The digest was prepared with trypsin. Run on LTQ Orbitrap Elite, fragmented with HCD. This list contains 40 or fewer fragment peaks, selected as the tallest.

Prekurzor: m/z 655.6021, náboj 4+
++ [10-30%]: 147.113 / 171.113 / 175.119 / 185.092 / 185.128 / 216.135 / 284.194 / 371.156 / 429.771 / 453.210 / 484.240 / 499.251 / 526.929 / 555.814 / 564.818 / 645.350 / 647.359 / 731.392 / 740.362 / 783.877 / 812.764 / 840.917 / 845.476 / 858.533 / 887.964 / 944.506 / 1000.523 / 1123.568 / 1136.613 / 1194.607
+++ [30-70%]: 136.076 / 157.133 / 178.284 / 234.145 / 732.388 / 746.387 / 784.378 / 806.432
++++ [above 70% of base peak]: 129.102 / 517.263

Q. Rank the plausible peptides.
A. ALEDKKESVKPSLADYLSKPGESK, very strong

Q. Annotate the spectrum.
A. [(147.113, "y1"), (234.145, "y2"), (517.263, "y5"), (645.350, "y6"), (732.388, "y7"), (845.476, "y8"), (1123.568, "y10"), (1194.607, "y11"), (746.387, "y14++"), (185.128, "b2"), (1000.523, "b9"), (564.818, "b10++"), (806.432, "b15++"), (887.964, "b16++"), (944.506, "b17++"), (129.102, "y1-H2O"), (216.135, "y2-H2O"), (499.251, "y5-H2O"), (555.814, "b10-H2O++"), (157.133, "a2"), (185.092, "internal PS"), (371.156, "internal PGES"), (484.240, "internal PSLAD"), (136.076, "Y immonium")]

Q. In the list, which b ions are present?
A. b2, b9, b10, b15, b16 and b17.

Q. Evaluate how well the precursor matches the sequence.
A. Theory gives m/z 655.6024; the error is then -0.4 ppm.

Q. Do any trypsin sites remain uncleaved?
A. 2, after K5 and K6.

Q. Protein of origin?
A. Tudor domain-containing protein 6 (Tdrd6, F2Z429), residues 1185 to 1208.